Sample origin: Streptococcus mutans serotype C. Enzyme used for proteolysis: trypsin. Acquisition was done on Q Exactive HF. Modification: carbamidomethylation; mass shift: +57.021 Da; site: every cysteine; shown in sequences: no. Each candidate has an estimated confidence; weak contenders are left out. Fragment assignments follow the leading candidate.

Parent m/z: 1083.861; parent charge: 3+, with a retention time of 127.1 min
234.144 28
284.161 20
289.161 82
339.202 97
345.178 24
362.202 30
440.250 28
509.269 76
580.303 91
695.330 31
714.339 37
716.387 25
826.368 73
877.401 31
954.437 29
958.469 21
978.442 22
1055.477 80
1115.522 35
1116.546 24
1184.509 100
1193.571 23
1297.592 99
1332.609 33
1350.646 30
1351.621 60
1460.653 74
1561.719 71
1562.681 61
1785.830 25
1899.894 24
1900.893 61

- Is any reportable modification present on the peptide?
  Modifications to report: none.

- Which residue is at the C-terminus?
  Residue: lysine (K).

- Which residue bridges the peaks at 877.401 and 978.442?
  Taking the difference yields 101.041, in agreement with threonine (T), residue mass 101.048.

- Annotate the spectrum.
  - y(2), 234.144
- internal-PIQ, 339.202
- y(3)-NH3, 345.178
- y(3), 362.202
- internal-PIQT, 440.250
- y(4), 509.269
- y(5), 580.303
- y(6), 695.330
- b(7), 714.339
- y(7), 826.368
- b(8), 877.401
- y(8), 954.437
- b(9), 978.442
- y(9), 1055.477
- y(10), 1184.509
- y(11), 1297.592
- b(13), 1350.646
- y(12), 1460.653
- y(13), 1561.719
- y(15)-NH3, 1785.830
- y(16), 1899.894

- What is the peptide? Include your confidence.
  AQDGKDVYTTLSAPIQTYLETQMDAFQSK
Confidence in the match: 99%

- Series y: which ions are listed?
  y2, y3, y4, y5, y6, y7, y8, y9, y10, y11, y12, y13 and y16.

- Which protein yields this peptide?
  Penicillin-binding protein PBP2X (pbp2x, A0AAX1K0V7), residues 256 to 284.